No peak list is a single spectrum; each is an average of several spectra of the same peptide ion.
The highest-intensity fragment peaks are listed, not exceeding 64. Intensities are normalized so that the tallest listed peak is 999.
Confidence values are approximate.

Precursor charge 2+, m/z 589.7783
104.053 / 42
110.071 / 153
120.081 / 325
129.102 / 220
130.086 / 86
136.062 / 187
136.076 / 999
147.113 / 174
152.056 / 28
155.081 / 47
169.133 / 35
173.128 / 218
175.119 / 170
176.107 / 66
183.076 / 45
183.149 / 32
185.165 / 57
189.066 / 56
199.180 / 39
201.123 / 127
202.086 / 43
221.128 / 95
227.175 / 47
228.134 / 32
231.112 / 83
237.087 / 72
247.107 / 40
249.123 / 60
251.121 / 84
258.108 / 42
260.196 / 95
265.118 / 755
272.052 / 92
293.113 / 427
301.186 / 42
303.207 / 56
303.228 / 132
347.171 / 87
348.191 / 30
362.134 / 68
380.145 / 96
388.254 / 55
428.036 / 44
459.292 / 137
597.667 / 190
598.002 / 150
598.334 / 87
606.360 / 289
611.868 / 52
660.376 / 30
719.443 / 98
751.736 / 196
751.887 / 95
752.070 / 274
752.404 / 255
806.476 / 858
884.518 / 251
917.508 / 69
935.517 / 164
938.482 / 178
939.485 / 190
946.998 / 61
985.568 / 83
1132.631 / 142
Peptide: YES[Phospho]LFAQLK
Conf.: 90%
Also possible: Y[Phospho]ESLFAQLK, probability 10%
Too few site-determining ions to place the modification firmly.
PTMs: phosphorylation on S3 | Share of listed intensity explained: 41% | Bond coverage: 7 of 8 | Protein match: Tryptophan synthase alpha chain (trpA, P0A877) | Protein positions: 4-12
Fragment ions for the leading candidate:
mz,ion
120.081,immonium F
129.102,y1-H2O
130.086,y1-NH3
136.076,immonium Y
147.113,y1
260.196,y2
265.118,a2
293.113,b2
347.171,int(FAQ)
362.134,b3-H3PO4
388.254,y3
459.292,y4
606.360,y5
719.443,y6
917.508,y8-H3PO4

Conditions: The sample was taken from Escherichia coli. Fragmentation = HCD.